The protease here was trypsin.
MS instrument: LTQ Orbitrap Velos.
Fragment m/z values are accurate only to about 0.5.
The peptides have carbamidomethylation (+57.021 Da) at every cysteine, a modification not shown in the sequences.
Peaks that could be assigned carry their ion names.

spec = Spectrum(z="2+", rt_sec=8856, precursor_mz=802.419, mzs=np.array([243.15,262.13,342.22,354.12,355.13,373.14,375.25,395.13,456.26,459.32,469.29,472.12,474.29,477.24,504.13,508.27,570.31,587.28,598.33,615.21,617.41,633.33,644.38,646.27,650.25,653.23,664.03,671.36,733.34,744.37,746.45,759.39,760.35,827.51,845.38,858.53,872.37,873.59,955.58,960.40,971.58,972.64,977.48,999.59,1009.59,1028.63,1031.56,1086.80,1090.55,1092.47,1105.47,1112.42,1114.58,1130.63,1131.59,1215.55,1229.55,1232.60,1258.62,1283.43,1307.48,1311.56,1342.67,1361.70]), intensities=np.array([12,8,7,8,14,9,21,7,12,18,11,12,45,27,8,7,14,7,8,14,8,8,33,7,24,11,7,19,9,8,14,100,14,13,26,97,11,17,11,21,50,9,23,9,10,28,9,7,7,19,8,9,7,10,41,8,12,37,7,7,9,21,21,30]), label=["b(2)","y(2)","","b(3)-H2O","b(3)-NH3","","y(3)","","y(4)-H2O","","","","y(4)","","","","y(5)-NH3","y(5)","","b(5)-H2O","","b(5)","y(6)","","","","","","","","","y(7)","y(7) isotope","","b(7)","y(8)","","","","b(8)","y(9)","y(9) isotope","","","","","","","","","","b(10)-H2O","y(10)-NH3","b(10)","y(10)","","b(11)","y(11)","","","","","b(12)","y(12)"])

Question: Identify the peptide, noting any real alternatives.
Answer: LEETCLVDGIVLDK - 99%

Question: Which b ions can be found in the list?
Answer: b2, b5, b7, b8, b10, b11 and b12.

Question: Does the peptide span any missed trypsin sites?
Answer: Missed cleavages: none.

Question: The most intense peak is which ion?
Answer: The peak at m/z 759.39 belongs to y(7), i.e. the last 7 residues (DGIVLDK), charge 1+.